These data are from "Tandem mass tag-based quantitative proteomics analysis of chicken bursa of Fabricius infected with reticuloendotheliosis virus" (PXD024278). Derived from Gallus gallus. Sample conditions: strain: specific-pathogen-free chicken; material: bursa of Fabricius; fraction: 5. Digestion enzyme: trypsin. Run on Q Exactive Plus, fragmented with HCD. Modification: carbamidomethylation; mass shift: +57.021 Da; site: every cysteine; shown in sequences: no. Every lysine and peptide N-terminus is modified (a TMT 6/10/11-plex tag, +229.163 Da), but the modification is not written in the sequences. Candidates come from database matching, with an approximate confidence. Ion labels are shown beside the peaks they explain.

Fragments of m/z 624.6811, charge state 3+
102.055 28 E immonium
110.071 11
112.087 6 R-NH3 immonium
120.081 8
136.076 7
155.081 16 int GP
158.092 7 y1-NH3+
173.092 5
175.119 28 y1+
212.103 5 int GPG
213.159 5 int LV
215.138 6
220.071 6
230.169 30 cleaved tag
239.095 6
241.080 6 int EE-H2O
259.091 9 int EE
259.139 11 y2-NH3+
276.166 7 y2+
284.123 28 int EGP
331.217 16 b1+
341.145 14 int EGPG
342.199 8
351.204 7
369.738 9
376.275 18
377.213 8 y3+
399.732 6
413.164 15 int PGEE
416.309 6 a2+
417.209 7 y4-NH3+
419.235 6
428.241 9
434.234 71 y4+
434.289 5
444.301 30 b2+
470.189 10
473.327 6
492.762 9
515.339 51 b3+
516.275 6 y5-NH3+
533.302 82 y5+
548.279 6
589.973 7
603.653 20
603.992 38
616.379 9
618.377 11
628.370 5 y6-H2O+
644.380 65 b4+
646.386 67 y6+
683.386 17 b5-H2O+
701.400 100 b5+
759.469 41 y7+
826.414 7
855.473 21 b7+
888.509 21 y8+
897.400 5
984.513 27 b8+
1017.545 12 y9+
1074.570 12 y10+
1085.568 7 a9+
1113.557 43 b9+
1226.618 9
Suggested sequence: TIAEGPGEELLVGTTR
Posterior probability: 99%
Mass error: +0.6 ppm | Share of listed intensity explained: 78% | Cleavages seen: 15 of 15 | Protein match: EMAP like 3 (EML3, A0A8V0X3A0) | Position in protein: 638-653 | Protein's organism: Gallus gallus | Order not fixed by the main ion series: none